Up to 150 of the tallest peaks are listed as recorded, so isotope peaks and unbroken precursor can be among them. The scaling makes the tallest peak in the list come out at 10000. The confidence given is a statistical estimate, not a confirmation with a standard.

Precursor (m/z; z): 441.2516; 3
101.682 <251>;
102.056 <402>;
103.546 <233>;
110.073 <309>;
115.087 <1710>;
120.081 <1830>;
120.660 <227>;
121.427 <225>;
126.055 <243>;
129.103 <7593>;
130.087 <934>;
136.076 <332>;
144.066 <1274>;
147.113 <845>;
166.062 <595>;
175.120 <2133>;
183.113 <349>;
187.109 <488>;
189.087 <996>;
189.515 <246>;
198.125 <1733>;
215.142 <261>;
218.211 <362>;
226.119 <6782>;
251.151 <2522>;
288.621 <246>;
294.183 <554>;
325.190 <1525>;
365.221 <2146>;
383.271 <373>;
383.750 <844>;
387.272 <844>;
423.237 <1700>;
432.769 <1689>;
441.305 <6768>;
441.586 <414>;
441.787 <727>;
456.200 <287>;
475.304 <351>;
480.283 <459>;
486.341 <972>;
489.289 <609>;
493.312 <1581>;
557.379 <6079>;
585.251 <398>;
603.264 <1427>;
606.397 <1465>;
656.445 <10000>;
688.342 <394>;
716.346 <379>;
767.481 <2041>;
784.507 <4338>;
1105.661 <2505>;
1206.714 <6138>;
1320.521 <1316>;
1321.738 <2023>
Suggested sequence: DTKEEILKAFK (high)
Modifications: none
Chemical formula: C60H100N14O19
Calculated monoisotopic mass: 1320.7289 Da
From protein: Centrin-2 (CETN2, P41208)
Species: Homo sapiens
Residues whose order the peaks leave open: none
Annotation:
| m/z | ion |
|---|---|
| 147.113 | y1 |
| 294.183 | y2 |
| 365.221 | y3 |
| 183.113 | y3²⁺ |
| 493.312 | y4 |
| 606.397 | y5 |
| 489.289 | y8²⁺ |
| 1105.661 | y9 |
| 1206.714 | y10 |
| 603.264 | b5 |
| 716.346 | b6 |
| 129.103 | y1-H2O |
| 130.087 | y1-NH3 |
| 475.304 | y4-H2O |
| 480.283 | y8-H2O²⁺ |
| 585.251 | b5-H2O |
| 189.087 | a2 |
| 1321.738 | p |
| 102.056 | imm(E) |
| 120.081 | imm(F) |

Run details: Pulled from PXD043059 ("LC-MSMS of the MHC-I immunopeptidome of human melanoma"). The material is from Homo sapiens. Experimental condition: extract: MHC class I immunoprecipitated peptides. Protease digestion: not performed. These spectra were measured on orbitrap.